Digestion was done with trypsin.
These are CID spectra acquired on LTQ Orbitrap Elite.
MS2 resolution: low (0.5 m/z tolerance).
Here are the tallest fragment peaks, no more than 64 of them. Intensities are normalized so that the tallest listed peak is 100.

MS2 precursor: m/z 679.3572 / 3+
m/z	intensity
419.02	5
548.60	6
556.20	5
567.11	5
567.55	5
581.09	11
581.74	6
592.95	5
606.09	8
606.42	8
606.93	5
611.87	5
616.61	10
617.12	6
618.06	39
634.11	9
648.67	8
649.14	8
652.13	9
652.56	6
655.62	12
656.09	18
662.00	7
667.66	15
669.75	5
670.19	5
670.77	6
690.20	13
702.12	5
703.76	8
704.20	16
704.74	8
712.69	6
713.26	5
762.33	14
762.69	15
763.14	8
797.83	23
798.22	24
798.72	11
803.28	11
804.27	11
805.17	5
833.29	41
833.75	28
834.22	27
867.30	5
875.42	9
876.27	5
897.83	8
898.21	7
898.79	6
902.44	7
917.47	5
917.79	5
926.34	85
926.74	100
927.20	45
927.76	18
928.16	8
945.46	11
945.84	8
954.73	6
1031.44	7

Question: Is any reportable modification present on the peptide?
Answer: No, there is none to report.

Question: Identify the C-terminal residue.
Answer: Lysine, symbol K.

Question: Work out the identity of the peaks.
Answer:
b11^2: 581.09
b12^2: 616.61
y18^3: 618.06
y6: 634.11
y12^2: 649.14
b13^2: 652.13
y13^2: 712.69
y14^2: 762.69
y15^2: 798.22
y16^2: 833.29
y9: 875.42
y9 M+1: 876.27
y17^2: 897.83
y18^2: 926.74
b19^2: 945.46

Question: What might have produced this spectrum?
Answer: ALGEAAVQHHFAAVSTALDK
How sure: 99%

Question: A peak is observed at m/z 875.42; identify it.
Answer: What appears at m/z 875.42 is y9, namely the last 9 residues (AAVSTALDK), charge 1+.

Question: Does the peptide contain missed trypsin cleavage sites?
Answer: No missed sites.

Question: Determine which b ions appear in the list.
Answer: b11, b12, b13 and b19.

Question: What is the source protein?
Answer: Glucose-6-phosphate isomerase (pgi, B5ZNS9, Rhizobium leguminosarum), residues 221 to 240; number of other genes with the same peptide: 1.